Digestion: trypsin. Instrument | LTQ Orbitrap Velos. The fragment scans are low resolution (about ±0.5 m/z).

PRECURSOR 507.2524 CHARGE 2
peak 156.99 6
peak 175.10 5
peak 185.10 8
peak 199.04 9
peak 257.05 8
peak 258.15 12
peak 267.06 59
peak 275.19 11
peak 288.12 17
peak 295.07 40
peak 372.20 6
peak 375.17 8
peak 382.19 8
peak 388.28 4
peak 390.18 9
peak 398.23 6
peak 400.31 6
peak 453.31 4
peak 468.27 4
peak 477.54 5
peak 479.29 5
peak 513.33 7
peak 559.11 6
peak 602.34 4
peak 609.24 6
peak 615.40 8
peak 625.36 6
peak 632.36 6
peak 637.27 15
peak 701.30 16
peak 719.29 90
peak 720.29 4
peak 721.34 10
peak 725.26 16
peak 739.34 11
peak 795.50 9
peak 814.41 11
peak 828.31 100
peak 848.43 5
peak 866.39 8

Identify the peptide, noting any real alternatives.
#1 FFSELDQK 0.99

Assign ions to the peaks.
257.05 y2-H2O, 258.15 y2-NH3, 267.06 a2, 275.19 y2, 295.07 b2, 372.20 y3-H2O, 382.19 b3, 390.18 y3, 632.36 y5, 701.30 y6-H2O, 719.29 y6, 720.29 y6 iso1, 721.34 b6-H2O, 739.34 b6, 848.43 y7-H2O, 866.39 y7

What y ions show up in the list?
y2, y3, y5, y6 and y7.

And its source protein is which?
Calreticulin (CGC20_2845, A0A504X2U7), residues 113 to 120 (not unique: other genes encoding it, 3).

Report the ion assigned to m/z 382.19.
You are looking at b3 at m/z 382.19, which corresponds to the first 3 residues (FFS), charge 1+.